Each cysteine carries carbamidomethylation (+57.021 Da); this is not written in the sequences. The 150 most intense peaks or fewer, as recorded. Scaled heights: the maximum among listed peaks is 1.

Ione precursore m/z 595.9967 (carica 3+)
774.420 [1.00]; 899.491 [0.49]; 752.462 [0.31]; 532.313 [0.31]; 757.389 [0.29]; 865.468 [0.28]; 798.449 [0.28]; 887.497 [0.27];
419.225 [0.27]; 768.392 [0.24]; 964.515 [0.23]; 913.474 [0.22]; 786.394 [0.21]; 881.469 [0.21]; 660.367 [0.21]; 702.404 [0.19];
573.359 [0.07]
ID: AKEEQLSLINQLNSAK
Conf.: very likely
Modified residues: none
Elemental formula: C76H132N22O27
Calculated monoisotopic mass: 1784.9632 Da
Matched intensity: 69%
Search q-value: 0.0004
Observed mass: 1784.968 Da
Order not fixed by the main ion series: A1-S7, N13-K16
Fragment ions:
* 419.225 = y4
* 532.313 = y5
* 660.367 = y6
* 757.389 = y7-NH3
* 768.392 = b7-H2O
* 774.420 = y7
* 786.394 = b7
* 881.469 = b8-H2O
* 887.497 = y8
* 899.491 = b8

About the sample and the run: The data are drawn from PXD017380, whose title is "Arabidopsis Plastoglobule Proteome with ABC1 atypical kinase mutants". Sample species: Arabidopsis thaliana. Sample conditions: strain: Col-0; time: 2.5 weeks growth; medium: soil, 16 hour photoperiod. The proteins were cleaved with trypsin. MS/MS acquired on Q Exactive.